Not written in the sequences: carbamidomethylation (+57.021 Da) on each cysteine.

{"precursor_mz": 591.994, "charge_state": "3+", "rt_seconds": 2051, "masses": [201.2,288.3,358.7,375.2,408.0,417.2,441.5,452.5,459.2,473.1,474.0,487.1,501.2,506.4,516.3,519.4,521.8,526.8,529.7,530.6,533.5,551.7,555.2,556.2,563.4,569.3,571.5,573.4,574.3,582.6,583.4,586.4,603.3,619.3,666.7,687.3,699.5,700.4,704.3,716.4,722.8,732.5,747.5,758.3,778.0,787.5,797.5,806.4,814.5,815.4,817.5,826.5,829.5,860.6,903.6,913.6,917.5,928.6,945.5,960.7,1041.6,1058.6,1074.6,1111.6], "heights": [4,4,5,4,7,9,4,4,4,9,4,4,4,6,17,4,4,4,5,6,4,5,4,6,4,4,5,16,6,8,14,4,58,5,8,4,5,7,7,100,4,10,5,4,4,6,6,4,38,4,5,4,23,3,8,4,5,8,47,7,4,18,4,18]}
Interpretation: KIPTPYNMIISVNQR (99%)
Formula: C79H132N22O22S | Monoisotopic mass: 1772.9607 Da | Share of listed intensity explained: 58% | Bond coverage: 8 of 14 | Measured neutral mass: 1772.960 Da | Stretches of unproven order: K1-P5, N13-R15
Peak annotations:
- 716.4: y6
- 603.3: y5
- 945.5: b8
- 814.5: b7
- 829.5: y7
- 1058.6: b9
- 516.3: y4
- 473.1: b8 2+
- 417.2: y3
- 700.4: b6
- 960.7: y8
- 408.0: b7 2+
- 619.3: y10 2+
- 1041.6: b9-NH3
- 1074.6: y9
- 815.4: b7 iso1
- 519.4: b5-H2O

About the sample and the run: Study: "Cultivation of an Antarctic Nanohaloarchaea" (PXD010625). Experimental condition: run type: fraction series; organism: Candidatus Nanohaloarchaeum antarcticus with Halorubrum lacusprofundi (enrichment co-culture); material: cells (whole cell protein extract); extract: SDS-PAGE gel slice, in-gel trypsin digest; fraction: gel slice 95-175 kDa. Digest: trypsin. Mass spectrometer: Orbitrap Fusion Lumos. Fragment m/z values are accurate only to about 0.5.